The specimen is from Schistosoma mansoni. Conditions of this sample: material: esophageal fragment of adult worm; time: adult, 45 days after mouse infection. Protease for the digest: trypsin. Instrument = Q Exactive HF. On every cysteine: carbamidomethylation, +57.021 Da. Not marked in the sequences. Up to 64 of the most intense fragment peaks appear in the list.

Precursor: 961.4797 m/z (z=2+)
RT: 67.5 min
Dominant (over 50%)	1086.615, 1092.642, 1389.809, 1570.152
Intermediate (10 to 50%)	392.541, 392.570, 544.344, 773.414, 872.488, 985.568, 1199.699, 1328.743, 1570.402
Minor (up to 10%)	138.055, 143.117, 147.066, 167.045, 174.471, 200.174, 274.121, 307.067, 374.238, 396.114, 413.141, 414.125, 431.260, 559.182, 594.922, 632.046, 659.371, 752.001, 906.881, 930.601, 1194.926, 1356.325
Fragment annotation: y(3) = 374.238, b(5)-H2O = 413.141, b(5)-NH3 = 414.125, y(4) = 431.260, y(5) = 544.344, y(6) = 659.371, y(7) = 773.414, y(8) = 872.488, y(9) = 985.568, y(10) = 1086.615, y(11) = 1199.699, y(12) = 1328.743
Rank 1: SDGGNYELTLVNDLGQVK
Posterior probability: 99%
Formula: C82H132N22O31; Calculated monoisotopic mass: 1920.9429 Da; Precursor error: +1.0 ppm; Backbone bonds with an ion: 10 of 17; Order not shown by the fragments: S1-Y6, Q16-K18